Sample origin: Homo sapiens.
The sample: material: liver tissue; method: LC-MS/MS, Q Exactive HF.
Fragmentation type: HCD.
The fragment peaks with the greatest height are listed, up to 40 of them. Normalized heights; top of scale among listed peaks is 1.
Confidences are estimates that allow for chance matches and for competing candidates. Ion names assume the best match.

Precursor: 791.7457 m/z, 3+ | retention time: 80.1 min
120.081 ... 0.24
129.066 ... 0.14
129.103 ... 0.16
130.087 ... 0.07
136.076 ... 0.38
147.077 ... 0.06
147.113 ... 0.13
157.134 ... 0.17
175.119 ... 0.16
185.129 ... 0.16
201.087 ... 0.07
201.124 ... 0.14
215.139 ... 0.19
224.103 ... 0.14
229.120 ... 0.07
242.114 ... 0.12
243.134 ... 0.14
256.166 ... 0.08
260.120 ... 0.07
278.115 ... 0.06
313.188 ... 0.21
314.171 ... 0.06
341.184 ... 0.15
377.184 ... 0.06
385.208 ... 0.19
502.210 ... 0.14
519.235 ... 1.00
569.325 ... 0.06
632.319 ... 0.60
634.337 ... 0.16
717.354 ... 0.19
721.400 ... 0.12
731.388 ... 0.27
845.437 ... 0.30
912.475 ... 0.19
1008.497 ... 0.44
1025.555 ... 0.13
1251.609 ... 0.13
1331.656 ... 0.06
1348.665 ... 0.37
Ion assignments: y4 519.24; y5 632.32; y8 1008.50; Y immonium 136.08; y12 1348.67; y7 845.44; y6 731.39; b10 912.48; b4 385.21; int. EL-CO 215.14; a2 157.13; y1 175.12; b2 185.13; int. PSGV 341.18; int. PSG-H2O 224.10; int. EL 243.13; y4-NH3 502.21; int. AG 129.07; y11 1251.61; b11 1025.56; int. PSG 242.11; b3 256.17; y4 2+ 260.12; int. AE 201.09; y12-NH3 1331.66; int. VYN 377.18; int. YN 278.12; int. LAE 314.17; b6 569.33
Assignment: ALAELASQAGIPSGVYNVIPC[Carbamidomethyl]SR, 99%
Modified residues: carbamidomethylation on C21
Formula: C103H169N29O33S
Monoisotopic mass: 2372.2158 Da
Share of listed intensity explained: 80%
Bonds covered: 13 of 22
Source protein: Succinate-semialdehyde dehydrogenase, mitochondrial (ALDH5A1, P51649)
Residues: 239-261
Organism: Homo sapiens
Precursor neutral mass: 2372.215 Da